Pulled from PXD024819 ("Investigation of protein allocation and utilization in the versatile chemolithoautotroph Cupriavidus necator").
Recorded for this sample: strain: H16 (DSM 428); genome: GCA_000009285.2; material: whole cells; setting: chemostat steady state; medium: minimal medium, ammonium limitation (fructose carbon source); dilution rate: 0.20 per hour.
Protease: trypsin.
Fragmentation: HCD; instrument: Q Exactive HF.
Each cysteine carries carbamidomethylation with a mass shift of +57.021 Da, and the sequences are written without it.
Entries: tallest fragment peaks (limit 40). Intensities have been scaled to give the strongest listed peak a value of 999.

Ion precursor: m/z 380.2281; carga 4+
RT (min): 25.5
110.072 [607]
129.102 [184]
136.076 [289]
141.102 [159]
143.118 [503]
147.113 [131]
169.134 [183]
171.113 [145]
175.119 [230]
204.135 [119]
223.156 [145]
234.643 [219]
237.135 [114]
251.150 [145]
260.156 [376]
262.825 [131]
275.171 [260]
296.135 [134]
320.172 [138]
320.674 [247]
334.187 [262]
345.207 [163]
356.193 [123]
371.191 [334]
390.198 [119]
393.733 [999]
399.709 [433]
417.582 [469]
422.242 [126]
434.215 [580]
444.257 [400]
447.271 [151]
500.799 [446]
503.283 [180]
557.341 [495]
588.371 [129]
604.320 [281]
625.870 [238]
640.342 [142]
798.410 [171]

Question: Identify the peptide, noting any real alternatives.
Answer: APVHILTPSATVRR (confidence 99%)

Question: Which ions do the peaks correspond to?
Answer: 110.072 (H immonium) | 141.102 (a2) | 175.119 (y1) | 223.156 (int. HI-CO) | 237.135 (int. VH) | 251.150 (int. HI) | 262.825 (y7^3) | 334.187 (int. PVH) | 345.207 (y6^2) | 393.733 (y7^2) | 417.582 (y11^3) | 444.257 (y8^2) | 447.271 (int. PVHI) | 500.799 (y9^2) | 557.341 (y10^2) | 625.870 (y11^2)
Likely interfering peptide: YRNIGISAHIDAGK/4 at m/z 379.46, with 147.113 (y1) | 204.135 (y2) | 275.171 (y3) | 320.172 (b2) | 390.198 (y4) | 434.215 (b3) | 503.283 (y5) | 604.320 (b5) | 640.342 (y6) | 798.410 (y8)